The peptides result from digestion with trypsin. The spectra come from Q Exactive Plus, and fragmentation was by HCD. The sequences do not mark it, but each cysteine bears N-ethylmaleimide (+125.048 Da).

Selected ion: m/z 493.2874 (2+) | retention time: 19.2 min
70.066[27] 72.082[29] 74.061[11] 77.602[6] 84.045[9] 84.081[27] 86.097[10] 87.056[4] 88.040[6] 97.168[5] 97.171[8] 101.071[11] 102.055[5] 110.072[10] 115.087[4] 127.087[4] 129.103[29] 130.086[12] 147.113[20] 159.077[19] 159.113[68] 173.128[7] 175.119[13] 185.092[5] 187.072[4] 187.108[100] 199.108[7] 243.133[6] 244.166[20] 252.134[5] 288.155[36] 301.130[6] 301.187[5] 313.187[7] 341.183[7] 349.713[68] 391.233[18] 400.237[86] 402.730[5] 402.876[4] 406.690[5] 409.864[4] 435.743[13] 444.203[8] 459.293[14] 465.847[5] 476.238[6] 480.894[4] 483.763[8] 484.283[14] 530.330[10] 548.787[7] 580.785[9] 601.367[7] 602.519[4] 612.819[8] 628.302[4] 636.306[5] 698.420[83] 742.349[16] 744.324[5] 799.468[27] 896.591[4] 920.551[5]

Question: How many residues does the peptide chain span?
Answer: The peptide is 10 residues long.

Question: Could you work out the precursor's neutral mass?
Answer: Result 984.560 Da; calc: (m/z − 1.00728) × 2.

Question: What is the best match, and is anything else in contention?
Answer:
#1 SVTPAAPSKK (99%)

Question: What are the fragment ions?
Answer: [(70.066, "imm. P"), (72.082, "imm. V"), (74.061, "imm. T"), (84.081, "imm. K-NH3"), (129.103, "y1-H2O"), (130.086, "y1-NH3"), (147.113, "y1"), (159.113, "a2"), (185.092, "PS internal"), (187.108, "b2"), (199.108, "TP internal"), (288.155, "b3"), (301.187, "y6 2+"), (313.187, "PSK internal"), (341.183, "TPAA internal"), (349.713, "y7 2+"), (391.233, "y8-H2O 2+"), (400.237, "y8 2+"), (459.293, "y4"), (484.283, "prec-H2O 2+"), (530.330, "y5"), (601.367, "y6"), (698.420, "y7"), (799.468, "y8")]

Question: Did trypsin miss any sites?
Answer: Yes, 1: after K9.